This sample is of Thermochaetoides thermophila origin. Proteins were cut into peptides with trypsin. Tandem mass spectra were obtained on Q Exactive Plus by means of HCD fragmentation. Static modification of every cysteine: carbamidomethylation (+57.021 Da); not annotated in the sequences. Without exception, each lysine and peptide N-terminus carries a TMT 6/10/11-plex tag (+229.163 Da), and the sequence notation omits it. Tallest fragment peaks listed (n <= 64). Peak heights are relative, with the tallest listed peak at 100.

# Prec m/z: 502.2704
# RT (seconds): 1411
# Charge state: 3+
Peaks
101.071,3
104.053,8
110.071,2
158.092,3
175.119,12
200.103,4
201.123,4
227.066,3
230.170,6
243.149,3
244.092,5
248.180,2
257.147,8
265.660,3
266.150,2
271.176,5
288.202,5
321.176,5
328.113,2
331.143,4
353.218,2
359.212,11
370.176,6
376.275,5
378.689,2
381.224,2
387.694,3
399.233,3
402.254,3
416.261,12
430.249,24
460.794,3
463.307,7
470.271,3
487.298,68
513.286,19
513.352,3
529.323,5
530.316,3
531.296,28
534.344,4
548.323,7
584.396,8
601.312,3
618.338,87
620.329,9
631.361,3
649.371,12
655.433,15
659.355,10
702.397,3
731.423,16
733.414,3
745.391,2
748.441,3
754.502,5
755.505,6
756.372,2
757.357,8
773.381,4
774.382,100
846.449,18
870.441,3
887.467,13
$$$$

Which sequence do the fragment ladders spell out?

Neutral precursor mass: 1503.789 Da, from m/z 502.2704 at charge 3+.

y series | from C-terminus | start H2O + H+ (19.018):
y1 175.119: +156.101 = R
y2 288.202: +113.083 = L/I
y3 416.261: +128.059 = Q
y4 487.298: +71.037 = A
y5 618.338: +131.040 = M
y6 731.423: +113.085 = L/I
y7 846.449: +115.026 = D
Between the last y ion and the whole peptide (MH+): 658.35 = a gap, left open

Here is the b series, read from the N-terminus and starting from a proton (1.007):
b1 359.212: +358.205 = E with the terminal +229.16
b2 430.249: +71.037 = A
b3 531.296: +101.047 = T
b4 659.355: +128.059 = Q
b5 774.382: +115.027 = D
b6 887.467: +113.085 = L/I

Spectrum assigned to EATQDLMAQLR (calc. 1503.792 Da). Telling L from I takes more than these masses.

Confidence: 99%
Annotation:
- y1 +R, 175.119
- y2 +L, 288.202
- y3 +Q, 416.261
- y4 +A, 487.298
- y5 +M, 618.338
- y6 +L, 731.423
- y7 +D, 846.449
- b1 +E, 359.212
- b2 +A, 430.249
- b3 +T, 531.296
- b4 +Q, 659.355
- b5 +D, 774.382
- b6 +L, 887.467
- y1-NH3, 158.092
- y2-NH3, 271.176
- y3-NH3, 399.233
- y4-NH3, 470.271
- y5-NH3, 601.312
- b3-H2O, 513.286
- b5-H2O, 756.372
- b5-NH3, 757.357
- b6-NH3, 870.441
- a2, 402.254
- a4, 631.361
- internal AQ, 200.103
- internal QD, 244.092
- internal MAQ, 331.143
- Q immonium, 101.071
- M immonium, 104.053
- tag ion, 230.170